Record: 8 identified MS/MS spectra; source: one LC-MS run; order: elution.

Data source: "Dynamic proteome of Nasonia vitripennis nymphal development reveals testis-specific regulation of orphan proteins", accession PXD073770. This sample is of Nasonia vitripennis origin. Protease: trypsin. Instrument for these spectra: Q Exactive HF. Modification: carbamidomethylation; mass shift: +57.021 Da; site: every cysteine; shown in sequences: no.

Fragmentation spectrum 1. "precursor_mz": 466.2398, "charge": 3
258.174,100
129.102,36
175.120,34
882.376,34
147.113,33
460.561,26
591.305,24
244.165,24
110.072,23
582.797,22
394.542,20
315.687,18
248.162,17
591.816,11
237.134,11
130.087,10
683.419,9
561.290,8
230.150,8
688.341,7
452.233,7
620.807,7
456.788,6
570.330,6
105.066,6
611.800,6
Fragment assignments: 175.120 y(1) | 258.174 y(4)++ | 315.687 y(5)++ | 591.305 y(9)++ | 394.542 y(9)+++ | 882.376 b(7) | 611.800 b(10)++ | 582.797 y(9)-NH3++ | 460.561 precursor-NH3+++ | 110.072 immonium H
Top hit: SQHEREDALRR (very likely)
Formula: C55H93N23O20

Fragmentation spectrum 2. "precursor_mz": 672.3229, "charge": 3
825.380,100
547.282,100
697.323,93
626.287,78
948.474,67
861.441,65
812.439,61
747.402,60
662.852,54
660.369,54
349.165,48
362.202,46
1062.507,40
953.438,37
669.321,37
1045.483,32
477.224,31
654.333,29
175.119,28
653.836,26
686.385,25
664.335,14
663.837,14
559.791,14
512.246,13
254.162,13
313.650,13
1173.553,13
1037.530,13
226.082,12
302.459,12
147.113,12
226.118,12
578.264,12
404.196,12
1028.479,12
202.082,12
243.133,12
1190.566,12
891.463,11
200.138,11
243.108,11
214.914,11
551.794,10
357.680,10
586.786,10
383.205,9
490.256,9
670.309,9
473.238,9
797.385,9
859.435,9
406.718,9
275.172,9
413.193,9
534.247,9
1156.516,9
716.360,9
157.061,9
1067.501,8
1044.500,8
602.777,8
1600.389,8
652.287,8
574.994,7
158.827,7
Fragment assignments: 147.113 y(1) | 275.172 y(2) | 362.202 y(3) | 490.256 y(4) | 547.282 y(5) | 660.369 y(6) | 747.402 y(7) | 861.441 y(8) | 948.474 y(9) | 1062.507 y(10) | 1190.566 y(11) | 254.162 b(2) | 383.205 b(3) | 512.246 b(4) | 626.287 b(5) | 313.650 b(5)++ | 697.323 b(6) | 349.165 b(6)++ | 825.380 b(7) | 413.193 b(7)++ | 953.438 b(8) | 477.224 b(8)++ | 1067.501 b(9) | 534.247 b(9)++ | 473.238 y(4)-NH3 | 1044.500 y(10)-H2O | 1045.483 y(10)-NH3 | 1173.553 y(11)-NH3 | 586.786 y(11)-H2O++ | 404.196 b(7)-H2O++ | 797.385 a(7) | 202.082 internal NS | 243.108 internal QN
Top hit: RPEENAQQNSNSLGQSQK (near certain)
Formula: C79H131N29O33
Source protein: PPM-type phosphatase domain-containing protein (A0A7M7G8C3)

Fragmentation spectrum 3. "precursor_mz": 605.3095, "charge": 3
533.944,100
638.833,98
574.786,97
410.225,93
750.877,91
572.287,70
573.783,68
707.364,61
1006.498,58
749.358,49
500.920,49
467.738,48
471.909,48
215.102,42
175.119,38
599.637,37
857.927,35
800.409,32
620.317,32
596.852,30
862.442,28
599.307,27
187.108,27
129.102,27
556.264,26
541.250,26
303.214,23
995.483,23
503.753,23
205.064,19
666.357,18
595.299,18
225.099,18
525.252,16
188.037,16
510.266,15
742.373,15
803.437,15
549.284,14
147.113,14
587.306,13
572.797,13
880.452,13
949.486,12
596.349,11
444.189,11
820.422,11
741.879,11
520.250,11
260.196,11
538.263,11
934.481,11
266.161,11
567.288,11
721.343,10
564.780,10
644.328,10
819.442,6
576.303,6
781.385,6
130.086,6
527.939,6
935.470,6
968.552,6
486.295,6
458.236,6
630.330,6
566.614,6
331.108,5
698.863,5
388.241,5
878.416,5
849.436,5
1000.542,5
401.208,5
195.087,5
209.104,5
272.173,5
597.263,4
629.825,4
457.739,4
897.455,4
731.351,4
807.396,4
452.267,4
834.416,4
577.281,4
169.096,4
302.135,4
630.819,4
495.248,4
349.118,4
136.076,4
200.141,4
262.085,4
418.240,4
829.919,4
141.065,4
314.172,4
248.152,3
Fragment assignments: 175.119 y(1) | 388.241 y(3) | 819.442 y(8) | 410.225 y(8)++ | 467.738 y(9)++ | 525.252 y(10)++ | 574.786 y(11)++ | 638.833 y(12)++ | 707.364 y(13)++ | 750.877 y(14)++ | 500.920 y(14)+++ | 800.409 y(15)++ | 533.944 y(15)+++ | 857.927 y(16)++ | 572.287 y(16)+++ | 215.102 b(2) | 314.172 b(3) | 401.208 b(4) | 538.263 b(5) | 666.357 b(6) | 880.452 b(8) | 995.483 b(9) | 629.825 y(12)-H2O++ | 741.879 y(14)-H2O++ | 742.373 y(14)-NH3++ | 520.250 b(5)-H2O | 862.442 b(8)-H2O | 187.108 a(2) | 510.266 a(5) | 599.307 precursor-H2O+++ | 599.637 precursor-NH3+++ | 225.099 internal SH | 266.161 internal HK | 302.135 internal DVS | 630.330 y(12)-H2O++ isotope
Top hit: VDVSHKVDDSSGSIGRR (near certain)
Formula: C73H124N26O28
Source protein: Glycine--tRNA ligase (100123216, A0A7M7GBT4)
Apparently also in the isolation window: GM[Oxidation]GSIEAMDRK (2+, m/z 605.78): 147.113 y(1) | 205.064 b(2) | 262.085 b(3) | 303.214 y(2) | 349.118 b(4) | 418.240 y(3) | 549.284 y(4) | 620.317 y(5) | 749.358 y(6) | 1006.498 y(9)

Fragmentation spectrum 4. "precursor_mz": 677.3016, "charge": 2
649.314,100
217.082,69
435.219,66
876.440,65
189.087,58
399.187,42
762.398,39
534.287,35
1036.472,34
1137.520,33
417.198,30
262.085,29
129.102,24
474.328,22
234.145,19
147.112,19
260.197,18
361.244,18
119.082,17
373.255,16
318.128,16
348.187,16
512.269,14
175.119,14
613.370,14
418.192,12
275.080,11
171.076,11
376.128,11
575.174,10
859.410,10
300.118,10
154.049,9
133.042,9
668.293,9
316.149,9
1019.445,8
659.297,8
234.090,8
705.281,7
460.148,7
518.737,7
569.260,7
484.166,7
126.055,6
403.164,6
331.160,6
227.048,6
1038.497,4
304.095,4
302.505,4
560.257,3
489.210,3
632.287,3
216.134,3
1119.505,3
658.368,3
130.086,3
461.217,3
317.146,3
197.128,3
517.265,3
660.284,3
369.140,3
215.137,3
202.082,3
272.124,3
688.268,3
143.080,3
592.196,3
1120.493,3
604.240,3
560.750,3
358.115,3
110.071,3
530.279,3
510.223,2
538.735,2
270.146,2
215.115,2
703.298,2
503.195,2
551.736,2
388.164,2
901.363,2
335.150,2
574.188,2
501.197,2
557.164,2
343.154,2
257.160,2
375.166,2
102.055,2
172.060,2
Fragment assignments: 147.112 y(1) | 234.145 y(2) | 348.187 y(3) | 435.219 y(4) | 534.287 y(5) | 649.314 y(6) | 762.398 y(7) | 876.440 y(8) | 1036.472 y(9) | 518.737 y(9)++ | 1137.520 y(10) | 569.260 y(10)++ | 217.082 b(2) | 318.128 b(3) | 592.196 b(5) | 705.281 b(6) | 129.102 y(1)-H2O | 130.086 y(1)-NH3 | 216.134 y(2)-H2O | 331.160 y(3)-NH3 | 418.192 y(4)-NH3 | 517.265 y(5)-NH3 | 632.287 y(6)-NH3 | 859.410 y(8)-NH3 | 1019.445 y(9)-NH3 | 510.223 y(9)-NH3++ | 1119.505 y(10)-H2O | 1120.493 y(10)-NH3 | 560.257 y(10)-H2O++ | 560.750 y(10)-NH3++ | 300.118 b(3)-H2O | 460.148 b(4)-H2O | 574.188 b(5)-H2O | 575.174 b(5)-NH3 | 901.363 b(8)-H2O | 189.087 a(2) | 668.293 precursor-H2O++ | 202.082 internal SN | 234.090 internal TC-CO | 262.085 internal TC | 275.080 internal CN | 358.115 internal TCN-H2O | 376.128 internal TCN | 388.164 internal CNI | 489.210 internal TCNI | 503.195 internal CNID | 102.055 immonium E | 133.042 immonium C(cam)
Top hit: SETCNIDVSNSK (near certain)
Formula: C52H88N16O24S

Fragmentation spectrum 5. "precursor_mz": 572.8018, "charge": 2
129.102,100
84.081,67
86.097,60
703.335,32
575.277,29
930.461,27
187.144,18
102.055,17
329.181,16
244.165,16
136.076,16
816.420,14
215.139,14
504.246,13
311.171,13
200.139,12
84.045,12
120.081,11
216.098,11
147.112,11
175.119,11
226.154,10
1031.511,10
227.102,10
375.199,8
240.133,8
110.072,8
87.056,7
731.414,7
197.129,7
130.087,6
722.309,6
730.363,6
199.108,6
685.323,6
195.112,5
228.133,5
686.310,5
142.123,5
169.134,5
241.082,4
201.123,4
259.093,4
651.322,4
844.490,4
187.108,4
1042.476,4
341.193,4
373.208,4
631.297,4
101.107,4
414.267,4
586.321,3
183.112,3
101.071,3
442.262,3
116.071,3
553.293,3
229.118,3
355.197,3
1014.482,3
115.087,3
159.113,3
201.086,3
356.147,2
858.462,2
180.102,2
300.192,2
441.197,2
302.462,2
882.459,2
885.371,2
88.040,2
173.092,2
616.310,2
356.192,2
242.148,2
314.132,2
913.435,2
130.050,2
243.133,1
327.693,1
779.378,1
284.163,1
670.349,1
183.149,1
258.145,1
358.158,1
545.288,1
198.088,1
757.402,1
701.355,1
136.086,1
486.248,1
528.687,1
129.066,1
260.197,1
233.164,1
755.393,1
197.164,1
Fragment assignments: 175.119 y(1) | 375.199 y(3) | 504.246 y(4) | 575.277 y(5) | 703.335 y(6) | 816.420 y(7) | 930.461 y(8) | 1031.511 y(9) | 215.139 b(2) | 329.181 b(3) | 442.262 b(4) | 685.323 y(6)-H2O | 686.310 y(6)-NH3 | 913.435 y(8)-NH3 | 1014.482 y(9)-NH3 | 197.129 b(2)-H2O | 311.171 b(3)-H2O | 553.293 b(5)-NH3 | 187.144 a(2) | 414.267 a(4) | 356.192 internal NLQ | 84.045 immonium E-H2O | 86.097 immonium L/I | 87.056 immonium N | 101.071 immonium Q | 102.055 immonium E
Top hit: ITNLQAEAER (near certain)
Formula: C47H81N15O18

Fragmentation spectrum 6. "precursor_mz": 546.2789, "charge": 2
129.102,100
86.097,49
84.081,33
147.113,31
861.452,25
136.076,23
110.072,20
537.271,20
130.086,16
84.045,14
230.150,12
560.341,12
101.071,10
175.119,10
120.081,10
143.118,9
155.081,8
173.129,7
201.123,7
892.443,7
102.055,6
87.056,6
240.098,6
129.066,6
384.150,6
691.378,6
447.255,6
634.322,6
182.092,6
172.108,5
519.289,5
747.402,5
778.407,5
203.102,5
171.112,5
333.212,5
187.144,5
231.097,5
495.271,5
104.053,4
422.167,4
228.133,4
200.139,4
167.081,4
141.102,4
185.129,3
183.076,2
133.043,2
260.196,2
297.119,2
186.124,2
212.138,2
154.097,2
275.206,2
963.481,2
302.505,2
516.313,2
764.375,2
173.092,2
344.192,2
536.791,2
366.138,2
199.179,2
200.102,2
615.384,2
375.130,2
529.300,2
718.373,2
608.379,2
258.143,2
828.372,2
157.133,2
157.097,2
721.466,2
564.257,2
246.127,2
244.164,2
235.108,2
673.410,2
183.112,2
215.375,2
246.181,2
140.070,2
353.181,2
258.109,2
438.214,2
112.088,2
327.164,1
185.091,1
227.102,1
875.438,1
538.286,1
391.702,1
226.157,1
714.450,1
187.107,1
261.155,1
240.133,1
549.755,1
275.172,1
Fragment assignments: 147.113 y(1) | 246.181 y(2) | 333.212 y(3) | 447.255 y(4) | 560.341 y(5) | 691.378 y(6) | 778.407 y(7) | 892.443 y(8) | 963.481 y(9) | 200.102 b(2) | 129.102 y(1)-H2O | 130.086 y(1)-NH3 | 875.438 y(8)-NH3 | 438.214 y(8)-NH3++ | 182.092 b(2)-H2O | 183.076 b(2)-NH3 | 297.119 b(3)-NH3 | 384.150 b(4)-NH3 | 828.372 b(8)-H2O | 101.071 a(1) | 172.108 a(2) | 537.271 precursor-H2O++ | 84.045 immonium Q-NH3 | 84.081 immonium K-NH3 | 86.097 immonium L/I | 87.056 immonium N | 104.053 immonium M
Top hit: QANSMLNSVK (near certain)
Formula: C44H78N14O16S
Apparently also in the isolation window: TKNLDQMLK (2+, m/z 545.80): 230.150 b(2) | 260.196 y(2) | 344.192 b(3) | 634.322 y(5) | 747.402 y(6) | 861.452 y(7)

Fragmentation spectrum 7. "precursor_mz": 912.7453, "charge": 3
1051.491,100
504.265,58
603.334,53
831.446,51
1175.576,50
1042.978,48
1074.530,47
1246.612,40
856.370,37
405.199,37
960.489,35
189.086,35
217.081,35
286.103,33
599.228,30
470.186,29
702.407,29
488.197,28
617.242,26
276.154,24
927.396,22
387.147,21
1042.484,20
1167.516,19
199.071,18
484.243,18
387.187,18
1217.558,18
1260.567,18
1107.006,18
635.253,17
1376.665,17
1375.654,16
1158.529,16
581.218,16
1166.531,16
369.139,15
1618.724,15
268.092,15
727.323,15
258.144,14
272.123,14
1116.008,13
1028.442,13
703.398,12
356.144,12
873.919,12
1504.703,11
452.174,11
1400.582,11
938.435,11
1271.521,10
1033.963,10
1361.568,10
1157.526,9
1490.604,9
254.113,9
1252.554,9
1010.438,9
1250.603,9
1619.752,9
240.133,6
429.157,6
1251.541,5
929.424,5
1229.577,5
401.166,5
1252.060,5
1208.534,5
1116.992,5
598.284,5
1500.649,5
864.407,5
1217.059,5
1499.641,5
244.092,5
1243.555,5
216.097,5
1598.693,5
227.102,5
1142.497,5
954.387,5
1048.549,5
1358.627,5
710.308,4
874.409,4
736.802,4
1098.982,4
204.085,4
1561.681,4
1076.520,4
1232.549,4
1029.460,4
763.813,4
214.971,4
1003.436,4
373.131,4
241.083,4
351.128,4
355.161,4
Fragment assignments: 276.154 y(2) | 405.199 y(3) | 504.265 y(4) | 603.334 y(5) | 702.407 y(6) | 831.446 y(7) | 960.489 y(8) | 1074.530 y(9) | 1175.576 y(10) | 1246.612 y(11) | 1375.654 y(12) | 1504.703 y(13) | 1618.724 y(14) | 873.919 y(15)++ | 938.435 y(16)++ | 1051.491 y(18)++ | 1116.008 y(19)++ | 1217.059 y(21)++ | 1260.567 y(22)++ | 217.081 b(2) | 635.253 b(6) | 1361.568 b(12) | 1490.604 b(13) | 1116.992 b(20)++ | 1166.531 b(21)++ | 258.144 y(2)-H2O | 387.187 y(3)-H2O | 1229.577 y(11)-NH3 | 1358.627 y(12)-NH3 | 929.424 y(16)-H2O++ | 1042.484 y(18)-H2O++ | 1042.978 y(18)-NH3++ | 1107.006 y(19)-H2O++ | 1208.534 y(21)-NH3++ | 1252.060 y(22)-NH3++ | 199.071 b(2)-H2O | 286.103 b(3)-H2O | 387.147 b(4)-H2O | 488.197 b(5)-H2O | 617.242 b(6)-H2O | 736.802 b(13)-H2O++ | 1157.526 b(21)-H2O++ | 189.086 a(2) | 216.097 internal TN | 227.102 internal EP | 244.092 internal NE | 356.144 internal EPE | 484.243 internal PEEK | 598.284 internal PEEKN | 727.323 internal PEEKNE | 1252.554 y(22)-NH3++ isotope | 1376.665 y(12) isotope
Top hit: DTSTTEPEEKNEEATNEEVVVEEK (near certain)
Formula: C111H178N28O52

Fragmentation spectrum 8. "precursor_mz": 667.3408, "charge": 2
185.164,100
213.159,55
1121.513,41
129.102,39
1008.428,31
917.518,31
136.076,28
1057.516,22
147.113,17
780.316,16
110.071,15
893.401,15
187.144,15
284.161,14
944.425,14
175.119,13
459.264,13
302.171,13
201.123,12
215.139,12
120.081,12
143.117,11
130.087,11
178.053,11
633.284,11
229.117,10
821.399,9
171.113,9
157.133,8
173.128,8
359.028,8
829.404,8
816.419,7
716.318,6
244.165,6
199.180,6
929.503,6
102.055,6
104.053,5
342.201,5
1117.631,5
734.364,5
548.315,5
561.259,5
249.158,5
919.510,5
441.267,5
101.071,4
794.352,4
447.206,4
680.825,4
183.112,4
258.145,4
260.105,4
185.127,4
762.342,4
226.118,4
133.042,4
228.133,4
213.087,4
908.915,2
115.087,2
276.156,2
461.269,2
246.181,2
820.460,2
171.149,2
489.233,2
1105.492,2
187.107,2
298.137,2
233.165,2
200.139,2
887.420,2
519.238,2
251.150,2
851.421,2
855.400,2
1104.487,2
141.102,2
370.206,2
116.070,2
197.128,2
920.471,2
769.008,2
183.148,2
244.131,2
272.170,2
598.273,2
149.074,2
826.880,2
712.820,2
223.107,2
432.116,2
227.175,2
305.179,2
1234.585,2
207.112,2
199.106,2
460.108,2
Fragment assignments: 147.113 y(1) | 276.156 y(2) | 519.238 y(4) | 633.284 y(5) | 780.316 y(6) | 893.401 y(7) | 447.206 y(7)++ | 1008.428 y(8) | 1121.513 y(9) | 561.259 y(9)++ | 1234.585 y(10) | 213.159 b(2) | 441.267 b(4) | 129.102 y(1)-H2O | 130.087 y(1)-NH3 | 258.145 y(2)-H2O | 716.318 y(6)-CH4SO | 829.404 y(7)-CH4SO | 944.425 y(8)-CH4SO | 1057.516 y(9)-CH4SO | 1104.487 y(9)-NH3 | 185.164 a(2) | 342.201 internal ILD | 102.055 immonium E | 104.053 immonium M | 1105.492 y(9)-NH3 isotope
Top hit: VILDLM[Oxidation]NNEEK (very likely)
Formula: C56H96N14O21S
Source protein: Eukaryotic translation initiation factor 3 subunit E (A0A7M7G5Q9)